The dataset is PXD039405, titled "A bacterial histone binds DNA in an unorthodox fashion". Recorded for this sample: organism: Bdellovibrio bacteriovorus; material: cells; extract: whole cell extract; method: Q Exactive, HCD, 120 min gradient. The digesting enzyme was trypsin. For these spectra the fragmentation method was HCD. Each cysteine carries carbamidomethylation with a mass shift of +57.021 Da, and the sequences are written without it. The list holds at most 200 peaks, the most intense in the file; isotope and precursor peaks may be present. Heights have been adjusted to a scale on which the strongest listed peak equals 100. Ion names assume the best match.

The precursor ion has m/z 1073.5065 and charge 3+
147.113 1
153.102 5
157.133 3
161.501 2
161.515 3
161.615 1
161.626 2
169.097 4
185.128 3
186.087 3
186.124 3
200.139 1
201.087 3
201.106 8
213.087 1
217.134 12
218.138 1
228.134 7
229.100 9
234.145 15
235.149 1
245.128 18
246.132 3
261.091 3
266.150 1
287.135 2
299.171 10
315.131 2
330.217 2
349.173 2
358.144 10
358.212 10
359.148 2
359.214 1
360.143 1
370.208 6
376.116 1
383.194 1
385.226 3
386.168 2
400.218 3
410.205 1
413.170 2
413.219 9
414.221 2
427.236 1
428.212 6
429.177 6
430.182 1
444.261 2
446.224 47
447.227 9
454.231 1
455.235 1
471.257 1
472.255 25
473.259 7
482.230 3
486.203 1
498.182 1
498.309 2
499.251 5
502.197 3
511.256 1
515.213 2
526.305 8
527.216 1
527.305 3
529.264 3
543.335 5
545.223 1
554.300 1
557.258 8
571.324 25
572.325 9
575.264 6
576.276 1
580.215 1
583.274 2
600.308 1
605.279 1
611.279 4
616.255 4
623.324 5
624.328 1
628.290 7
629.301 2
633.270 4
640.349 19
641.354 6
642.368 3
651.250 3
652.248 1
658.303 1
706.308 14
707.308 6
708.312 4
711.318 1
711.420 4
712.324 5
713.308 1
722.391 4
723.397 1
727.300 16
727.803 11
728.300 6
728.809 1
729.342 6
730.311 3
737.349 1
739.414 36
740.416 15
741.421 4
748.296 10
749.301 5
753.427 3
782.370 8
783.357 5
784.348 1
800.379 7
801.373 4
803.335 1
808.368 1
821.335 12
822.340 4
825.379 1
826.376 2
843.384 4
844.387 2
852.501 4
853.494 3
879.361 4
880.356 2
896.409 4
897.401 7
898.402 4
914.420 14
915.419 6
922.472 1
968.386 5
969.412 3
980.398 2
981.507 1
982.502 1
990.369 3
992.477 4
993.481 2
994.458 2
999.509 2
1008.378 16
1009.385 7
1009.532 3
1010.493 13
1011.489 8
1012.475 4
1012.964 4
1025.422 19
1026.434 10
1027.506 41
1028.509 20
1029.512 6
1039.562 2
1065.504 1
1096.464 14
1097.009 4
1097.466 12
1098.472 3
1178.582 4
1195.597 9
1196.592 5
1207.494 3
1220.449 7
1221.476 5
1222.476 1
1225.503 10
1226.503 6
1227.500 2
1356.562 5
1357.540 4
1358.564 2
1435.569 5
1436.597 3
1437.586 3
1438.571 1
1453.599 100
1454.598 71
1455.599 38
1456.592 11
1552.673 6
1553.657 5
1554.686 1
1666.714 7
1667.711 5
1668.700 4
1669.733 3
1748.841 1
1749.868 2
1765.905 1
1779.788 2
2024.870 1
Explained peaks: 147.11 y1 +K, 234.15 y2 +S, 349.17 y3 +D, 446.22 y4 +P, 575.26 y5 +E, 706.31 y6 +M, 821.34 y7 +D, 1025.42 y9 +GF, 1096.46 y10 +A, 1225.50 y11 +E, 1453.60 y13 +PM, 727.30 y13^2, 1552.67 y14 +V, 1666.71 y15 +N, 1779.79 y16 +I, 185.13 b2 +AL, 299.17 b3 +N, 370.21 b4 +A, 499.25 b5 +E, 628.29 b6 +E, 729.34 b7 +T, 800.38 b8 +A, 914.42 b9 +N, 1027.51 b10 +I, 1195.60 b12 +PA, 1765.91 b17, 428.21 y4-H2O, 557.26 y5-H2O, 1207.49 y11-H2O, 482.23 b5-NH3, 782.37 b8-H2O, 783.36 b8-NH3, 896.41 b9-H2O, 897.40 b9-NH3, 157.13 a2, 471.26 a5, 999.51 a10, 169.10 PA internal, 186.09 NA internal, 200.14 LN-CO internal, 201.09 AE internal, 201.11 PM-CO internal, 213.09 PD internal, 217.13 PF-CO internal, 228.13 LN internal, 229.10 PM internal, 245.13 PF internal, 261.09 ME internal, 266.15 PAP internal, 287.14 TAN internal, 315.13 NAE internal, 358.14 PME internal, 358.21 PFI internal, 376.12 DME internal, 400.22 TANI internal, 413.22 PAPF internal, 472.26 PFIN internal, 486.20 PMEAG internal, 526.31 PAPFI internal, 571.32 PFINV internal, 633.27 PMEAGF internal, 640.35 PAPFIN internal, 218.14 PF-CO internal iso1, 235.15 y2 iso1, 246.13 PF internal iso1, 359.15 PME internal iso1, 359.21 PFI internal iso1, 414.22 PAPF internal iso1, 447.23 y4 iso1, 473.26 PFIN internal iso1, 527.31 PAPFI internal iso1, 572.33 PFINV internal iso1, 641.35 PAPFIN internal iso1, 707.31 y6 iso1, 708.31 y6 iso2, 727.80 y13^2 iso1, 728.30 y13^2 iso2, 822.34 y7 iso1, 898.40 b9-NH3 iso1, 915.42 b9 iso1, 1026.43 y9 iso1, 1028.51 b10 iso1, 1029.51 b10 iso2, 1097.47 y10 iso1, 1098.47 y10 iso2, 1196.59 b12 iso1, 1226.50 y11 iso1, 1227.50 y11 iso2, 1454.60 y13 iso1, 1455.60 y13 iso2, 1456.59 y13 iso3, 1667.71 y15 iso1
Peptide matches:
  ALNAEETANIPAPFINVPMEAGFDMEPDSK: confident
Elemental formula: C141H216N34O48S2
Theoretical neutral mass: 3217.4948 Da
Mass error: +0.9 ppm
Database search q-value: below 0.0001
Protein match: Uncharacterized protein (Bd2386, Q6MKK2)
Position in protein: 64-93
Organism: Bdellovibrio bacteriovorus
Neutral mass: 3217.498 Da